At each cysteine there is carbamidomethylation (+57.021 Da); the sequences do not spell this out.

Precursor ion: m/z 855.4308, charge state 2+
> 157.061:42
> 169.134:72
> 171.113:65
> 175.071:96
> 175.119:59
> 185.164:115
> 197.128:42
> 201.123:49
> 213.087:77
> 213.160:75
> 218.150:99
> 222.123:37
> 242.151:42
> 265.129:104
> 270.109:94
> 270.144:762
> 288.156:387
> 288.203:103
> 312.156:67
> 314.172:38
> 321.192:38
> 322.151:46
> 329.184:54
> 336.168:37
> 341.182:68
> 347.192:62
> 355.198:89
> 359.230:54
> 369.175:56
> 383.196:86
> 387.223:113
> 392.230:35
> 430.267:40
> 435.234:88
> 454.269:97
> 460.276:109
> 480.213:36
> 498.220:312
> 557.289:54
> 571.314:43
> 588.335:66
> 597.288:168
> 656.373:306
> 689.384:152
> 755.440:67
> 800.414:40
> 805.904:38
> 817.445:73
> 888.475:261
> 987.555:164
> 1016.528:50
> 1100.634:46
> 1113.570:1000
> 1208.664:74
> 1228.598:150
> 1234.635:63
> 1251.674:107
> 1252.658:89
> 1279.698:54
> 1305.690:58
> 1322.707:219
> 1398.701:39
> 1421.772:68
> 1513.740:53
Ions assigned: 175.119 -> y1 | 288.203 -> y2 | 656.373 -> y6 | 755.440 -> y7 | 1016.528 -> y9 | 1113.570 -> y10 | 557.289 -> y10++ | 1228.598 -> y11 | 1398.701 -> y13 | 1513.740 -> y14 | 197.128 -> b2 | 312.156 -> b3 | 369.175 -> b4 | 597.288 -> b6 | 169.134 -> a2 | 341.182 -> a4 | 270.109 -> int. PDG | 314.172 -> int. AEL | 498.220 -> int. PDGLD
Best match: VPDGLDPCTVPAAELR
Estimated probability: 99%
Mods: only the fixed ones; Formula: C73H120N20O25S; Calculated mass: 1708.8454 Da; Error: +1.0 ppm; Matched intensity: 38%; Backbone bonds with an ion: 10 of 15; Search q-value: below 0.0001; From protein: Penicillin amidase (Peptidase S45) (Rmet_5635, Q1LBI2); Position in protein: 216-231; Observed mass: 1708.847 Da; Order not shown by the fragments: V1-P2, C8-T9, P11-E14

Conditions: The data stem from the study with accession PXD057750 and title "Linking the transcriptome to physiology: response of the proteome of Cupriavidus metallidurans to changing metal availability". Organism of origin: Cupriavidus metallidurans CH34. Recorded for this sample: medium: Tris-buffered mineral salt medium with sodium gluconate. Digest: trypsin. Fragmentation: HCD; instrument: Orbitrap Exploris 480.